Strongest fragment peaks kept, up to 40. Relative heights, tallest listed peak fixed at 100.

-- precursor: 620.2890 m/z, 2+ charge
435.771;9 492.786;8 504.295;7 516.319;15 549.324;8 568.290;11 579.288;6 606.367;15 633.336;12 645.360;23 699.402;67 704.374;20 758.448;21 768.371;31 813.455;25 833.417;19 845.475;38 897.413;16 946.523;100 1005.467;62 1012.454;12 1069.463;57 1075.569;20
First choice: GLGDEAEM(ox)VFR - very high, 99%
Modified residues: oxidation on M8; Molecular formula: C52H82N14O19S; Theoretical neutral mass: 1238.5601 Da; Precursor error: +2.7 ppm; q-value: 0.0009; Precursor neutral mass: 1238.563 Da
Identified fragments: {"568.290": "y4", "768.371": "y6", "897.413": "y7", "1069.463": "y9", "504.295": "y4-CH4SO", "633.336": "y5-CH4SO", "704.374": "y6-CH4SO", "833.417": "y7-CH4SO", "1005.467": "y9-CH4SO"}
Probably mixed in: YETSLELLDR, 2+, precursor 619.82. Ions: y5 645.360, y7 845.475, y8 946.523, y9 1075.569

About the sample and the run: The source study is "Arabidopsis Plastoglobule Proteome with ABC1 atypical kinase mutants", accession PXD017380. This sample is of Arabidopsis thaliana origin. The study asks how loss of ABC1 atypical kinases changes the protein composition of chloroplast plastoglobules and thylakoids in Arabidopsis. Wild type and null mutants abc1k1, abc1k3 and abc1k6 were grown on soil, and plastoglobule and thylakoid proteins were separated on two gels (biological replicates). Each lane was cut into gel slices and analysed by label-free LC-MS/MS. Conditions of this sample: strain: Col-0; time: 2.5 weeks growth; medium: soil, 16 hour photoperiod. Digested with trypsin. The mass spectrometer used for acquisition was Q Exactive.